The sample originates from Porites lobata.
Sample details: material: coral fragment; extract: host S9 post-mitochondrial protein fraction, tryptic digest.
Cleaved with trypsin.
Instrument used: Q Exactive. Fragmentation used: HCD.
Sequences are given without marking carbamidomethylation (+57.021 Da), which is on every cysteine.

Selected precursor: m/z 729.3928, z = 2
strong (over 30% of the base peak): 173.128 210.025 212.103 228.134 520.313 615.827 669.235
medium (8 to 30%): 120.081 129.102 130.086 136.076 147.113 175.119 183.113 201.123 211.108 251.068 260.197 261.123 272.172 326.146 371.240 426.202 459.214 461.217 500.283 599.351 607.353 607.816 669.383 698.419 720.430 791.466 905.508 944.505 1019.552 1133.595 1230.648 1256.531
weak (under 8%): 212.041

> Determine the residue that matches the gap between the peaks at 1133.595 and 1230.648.
That is a gap of 97.053, so it matches proline (P) (residue mass 97.053).

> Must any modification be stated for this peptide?
No modification to report.

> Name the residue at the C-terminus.
Lysine, i.e. K.

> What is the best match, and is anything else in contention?
INPNNNALSPYLK
Match probability: 0.99

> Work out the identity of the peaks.
147.113: y1, 260.197: y2, 520.313: y4, 720.430: y6, 791.466: y7, 905.508: y8, 1019.552: y9, 1133.595: y10, 1230.648: y11, 615.827: y11++, 228.134: b2, 129.102: y1-H2O, 130.086: y1-NH3, 211.108: b2-NH3, 173.128: LS-CO internal, 183.113: LS-H2O internal, 201.123: LS internal, 212.103: NP internal, 261.123: PY internal, 326.146: NPN internal, 136.076: Y immonium

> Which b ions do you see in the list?
b2.

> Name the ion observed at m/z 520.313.
The peak at m/z 520.313 is y4: the last 4 residues (PYLK), charge 1+.

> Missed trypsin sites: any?
Missed sites: 0.

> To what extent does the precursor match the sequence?
Taking 729.3910 as the calculated m/z, the error equals +2.5 ppm.